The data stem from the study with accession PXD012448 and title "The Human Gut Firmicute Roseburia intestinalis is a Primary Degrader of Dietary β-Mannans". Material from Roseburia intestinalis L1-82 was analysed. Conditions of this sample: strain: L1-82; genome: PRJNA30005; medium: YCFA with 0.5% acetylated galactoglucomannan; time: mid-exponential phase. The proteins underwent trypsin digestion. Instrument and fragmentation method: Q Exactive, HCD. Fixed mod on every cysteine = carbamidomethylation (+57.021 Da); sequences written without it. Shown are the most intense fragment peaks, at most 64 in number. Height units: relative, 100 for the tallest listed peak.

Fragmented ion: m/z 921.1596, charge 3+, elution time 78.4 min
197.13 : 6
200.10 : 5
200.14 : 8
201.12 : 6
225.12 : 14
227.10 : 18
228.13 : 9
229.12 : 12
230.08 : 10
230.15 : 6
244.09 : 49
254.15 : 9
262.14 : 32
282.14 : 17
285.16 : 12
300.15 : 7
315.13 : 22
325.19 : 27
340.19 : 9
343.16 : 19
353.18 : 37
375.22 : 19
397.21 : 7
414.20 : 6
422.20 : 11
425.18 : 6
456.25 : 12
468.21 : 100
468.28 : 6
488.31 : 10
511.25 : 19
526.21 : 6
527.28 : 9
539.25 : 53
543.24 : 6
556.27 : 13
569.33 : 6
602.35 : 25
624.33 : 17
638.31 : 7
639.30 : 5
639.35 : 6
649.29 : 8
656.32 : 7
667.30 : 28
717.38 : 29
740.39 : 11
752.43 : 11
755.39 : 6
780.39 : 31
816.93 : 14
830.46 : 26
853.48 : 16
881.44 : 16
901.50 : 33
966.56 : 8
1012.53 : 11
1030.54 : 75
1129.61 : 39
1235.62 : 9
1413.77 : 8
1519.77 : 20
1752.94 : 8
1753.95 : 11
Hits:
#1 [Gln->pyro-Glu]-QLGADAQLTKPEIGNLVEAIDNLIDK	0.99
PTMs: cyclisation to pyroglutamate on the N-terminus | Formula: C121H201N31O42 | Precursor error: +0.9 ppm | Bond coverage: 21 of 25 | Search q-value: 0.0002 | Source protein: Stage 0 sporulation protein A homolog (cheV, C7G6V9) | Precursor neutral mass: 2760.457 Da | Residues the ladder does not order: Q1-L2, P11-E12, G14-N15, D25-K26
Fragment annotation: 197.13 = a2, 200.10 = int. AQ, 200.14 = int. NL-CO, 201.12 = int. VE-CO, 225.12 = b2, 227.10 = int. PE, 228.13 = int. NL, 229.12 = int. VE, 230.08 = int. DN, 230.15 = int. TK, 244.09 = int. GAD, 254.15 = a3, 262.14 = y2, 282.14 = b3, 285.16 = int. IGN, 300.15 = int. EIG, 315.13 = int. DAQ, 325.19 = a4, 340.19 = int. PEI, 343.16 = int. IDN, 353.18 = b4, 375.22 = y3, 397.21 = int. PEIG, 414.20 = int. EIGN, 456.25 = int. TKPE, 468.21 = b5, 468.28 = int. KPEI, 488.31 = y4, 511.25 = a6, 539.25 = b6, 602.35 = y5, 624.33 = int. PEIGNL, 649.29 = b7-H2O, 667.30 = b7, 717.38 = y6, 780.39 = b8, 816.93 = b16²⁺, 830.46 = y7, 881.44 = b9, 901.50 = y8, 1012.53 = y9-H2O, 1030.54 = y9, 1129.61 = y10, 1235.62 = b12, 1413.77 = y13, 1519.77 = b15, 1752.94 = y16, 1753.95 = y16 isotope